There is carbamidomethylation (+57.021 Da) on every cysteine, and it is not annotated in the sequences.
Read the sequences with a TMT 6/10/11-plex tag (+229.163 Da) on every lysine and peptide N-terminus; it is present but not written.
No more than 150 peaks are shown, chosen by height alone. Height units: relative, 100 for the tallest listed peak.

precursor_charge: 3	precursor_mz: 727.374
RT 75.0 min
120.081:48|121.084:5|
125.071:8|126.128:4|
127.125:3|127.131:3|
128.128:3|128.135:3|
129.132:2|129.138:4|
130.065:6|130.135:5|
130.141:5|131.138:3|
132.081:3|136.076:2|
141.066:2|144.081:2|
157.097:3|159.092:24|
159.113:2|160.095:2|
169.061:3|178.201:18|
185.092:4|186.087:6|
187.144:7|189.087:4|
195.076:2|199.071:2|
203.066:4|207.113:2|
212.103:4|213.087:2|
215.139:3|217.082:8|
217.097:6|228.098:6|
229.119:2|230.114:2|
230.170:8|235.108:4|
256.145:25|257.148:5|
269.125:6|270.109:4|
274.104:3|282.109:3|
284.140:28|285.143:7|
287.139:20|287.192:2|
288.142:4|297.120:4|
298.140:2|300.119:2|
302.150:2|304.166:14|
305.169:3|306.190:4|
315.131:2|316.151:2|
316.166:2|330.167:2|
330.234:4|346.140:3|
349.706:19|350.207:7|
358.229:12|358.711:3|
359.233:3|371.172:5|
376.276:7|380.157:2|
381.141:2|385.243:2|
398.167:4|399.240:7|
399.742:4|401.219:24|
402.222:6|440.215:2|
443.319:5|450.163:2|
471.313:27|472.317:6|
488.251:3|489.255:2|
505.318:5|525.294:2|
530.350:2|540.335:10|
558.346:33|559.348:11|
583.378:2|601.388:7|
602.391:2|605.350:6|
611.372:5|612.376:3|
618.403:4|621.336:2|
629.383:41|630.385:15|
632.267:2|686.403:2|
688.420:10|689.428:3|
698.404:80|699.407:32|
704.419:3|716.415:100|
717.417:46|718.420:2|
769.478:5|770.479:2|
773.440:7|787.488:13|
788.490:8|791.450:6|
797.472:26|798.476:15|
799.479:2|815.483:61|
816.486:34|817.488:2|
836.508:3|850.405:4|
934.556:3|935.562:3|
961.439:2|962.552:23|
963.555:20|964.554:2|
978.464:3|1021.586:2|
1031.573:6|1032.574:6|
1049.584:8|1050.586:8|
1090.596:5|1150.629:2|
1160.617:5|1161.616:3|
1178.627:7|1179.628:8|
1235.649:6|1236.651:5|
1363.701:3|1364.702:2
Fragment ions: y2 = 304.166; y3 = 401.219; y4 = 488.251; b1 = 287.192; b2 = 358.229; b3 = 471.313; b4 = 558.346; b5 = 629.383; b6 = 716.415; b7 = 815.483; b8 = 962.552; b9 = 1049.584; b10 = 1178.627; b11 = 1235.649; b12 = 1363.701; b4-H2O = 540.335; b5-H2O = 611.372; b6-H2O = 698.404; b7-H2O = 797.472; b9-H2O = 1031.573; b10-H2O = 1160.617; a2 = 330.234; a3 = 443.319; a4 = 530.350; a5 = 601.388; a6 = 688.420; a7 = 787.488; a8 = 934.556; a9 = 1021.586; a10 = 1150.629; SP-CO internal = 157.097; SP internal = 185.092; GQ internal = 186.087; TL-CO internal = 187.144; SE-CO internal = 189.087; SE-H2O internal = 199.071; DS internal = 203.066; FS-CO internal = 207.113; QT-H2O internal = 212.103; TL internal = 215.139; SE internal = 217.082; FS-H2O internal = 217.097; LD internal = 229.119; QT internal = 230.114; FS internal = 235.108; PW-CO internal = 256.145; SEG internal = 274.104; DSP-H2O internal = 282.109; PW internal = 284.140; EGQ-H2O internal = 297.120; LDS-H2O internal = 298.140; DSP internal = 300.119; EGQ internal = 315.131; LDS internal = 316.151; TLD internal = 330.167; SPW internal = 371.172; immonium F = 120.081; immonium W = 159.092; intact tag = 230.170; tag reporter = 126.128; tag reporter = 127.125; tag reporter = 127.131; tag reporter = 128.128; tag reporter = 128.135; tag reporter = 129.132; tag reporter = 129.138; tag reporter = 130.135; tag reporter = 130.141; tag reporter = 131.138; immonium F iso1 = 121.084; immonium W iso1 = 160.095; PW-CO internal iso1 = 257.148; PW internal iso1 = 285.143; y2 iso1 = 305.169; b2 iso1 = 359.233; y3 iso1 = 402.222; b3 iso1 = 472.317; y4 iso1 = 489.255; b4 iso1 = 559.348; a5 iso1 = 602.391; b5-H2O iso1 = 612.376; b5 iso1 = 630.385; a6 iso1 = 689.428; b6-H2O iso1 = 699.407; b6 iso1 = 717.417; b6 iso2 = 718.420; a7 iso1 = 788.490; b7-H2O iso1 = 798.476; b7-H2O iso2 = 799.479; b7 iso1 = 816.486; b7 iso2 = 817.488; a8 iso1 = 935.562; b8 iso1 = 963.555; b8 iso2 = 964.554; b9-H2O iso1 = 1032.574; b9 iso1 = 1050.586; b10-H2O iso1 = 1161.616; b10 iso1 = 1179.628; b11 iso1 = 1236.651; b12 iso1 = 1364.702
Hits:
- GALSASVFSEGQTLDSPWV: 99%
Elemental formula: C95[13C]4H151N22[15N]O32
Intensity explained: 82%
Backbone bonds with an ion: 15 of 18
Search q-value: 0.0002
Protein: Methylthioribose-1-phosphate isomerase (Mri1, Q9CQT1)
Organism: Mus musculus
Measured neutral mass: 2179.100 Da
Order taken from the database: T13-D15, W18-V19

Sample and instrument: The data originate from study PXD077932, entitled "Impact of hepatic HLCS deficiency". The origin of the sample is Mus musculus. Sample details: run type: fraction series; material: liver; genotype: Hlcs floxed; time: 24 h fasted; tmt mix: eGFP-injected control and iCre-injected Hlcs liver knockout; fraction: 4. Digest: trypsin. Spectra were recorded on Orbitrap Fusion Lumos using HCD fragmentation.